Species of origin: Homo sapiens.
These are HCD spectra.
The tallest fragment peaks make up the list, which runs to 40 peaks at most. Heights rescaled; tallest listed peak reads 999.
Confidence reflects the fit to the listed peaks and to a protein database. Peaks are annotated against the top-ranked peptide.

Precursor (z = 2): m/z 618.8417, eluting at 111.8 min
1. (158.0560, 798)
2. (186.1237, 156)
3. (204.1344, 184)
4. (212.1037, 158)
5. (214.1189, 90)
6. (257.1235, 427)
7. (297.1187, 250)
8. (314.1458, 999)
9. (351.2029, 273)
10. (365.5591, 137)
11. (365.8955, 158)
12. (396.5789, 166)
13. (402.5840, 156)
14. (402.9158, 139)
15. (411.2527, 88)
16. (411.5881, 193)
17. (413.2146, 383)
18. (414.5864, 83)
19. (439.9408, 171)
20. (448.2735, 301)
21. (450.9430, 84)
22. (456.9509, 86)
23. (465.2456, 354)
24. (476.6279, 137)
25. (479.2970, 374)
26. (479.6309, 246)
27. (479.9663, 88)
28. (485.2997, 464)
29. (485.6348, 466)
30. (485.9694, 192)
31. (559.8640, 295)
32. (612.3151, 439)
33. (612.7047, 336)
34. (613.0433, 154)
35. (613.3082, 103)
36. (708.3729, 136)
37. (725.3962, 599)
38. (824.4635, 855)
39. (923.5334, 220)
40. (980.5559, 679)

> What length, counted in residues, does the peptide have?
It contains 11 residues.

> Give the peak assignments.
158.0560 b1, 186.1237 y2-H2O, 204.1344 y2, 257.1235 b2, 297.1187 b3-NH3, 314.1458 b3, 351.2029 y3, 413.2146 b4, 465.2456 y4, 612.3151 y5, 708.3729 y6-NH3, 725.3962 y6, 824.4635 y7, 923.5334 y8, 980.5559 y9

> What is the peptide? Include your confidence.
(+43.01)-NVGVVLFNFGK (prob. 99%)

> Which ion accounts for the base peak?
m/z 314.1458, ion b3, the first 3 residues (NVG), charge 1+.

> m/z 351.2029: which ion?
For m/z 351.2029, the assignment is y3: the last 3 residues (FGK), charge 1+.

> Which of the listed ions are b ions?
b1, b2, b3 and b4.

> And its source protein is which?
Deoxyuridine 5'-triphosphate nucleotidohydrolase, mitochondrial (DUT, P33316), residues 196 to 206.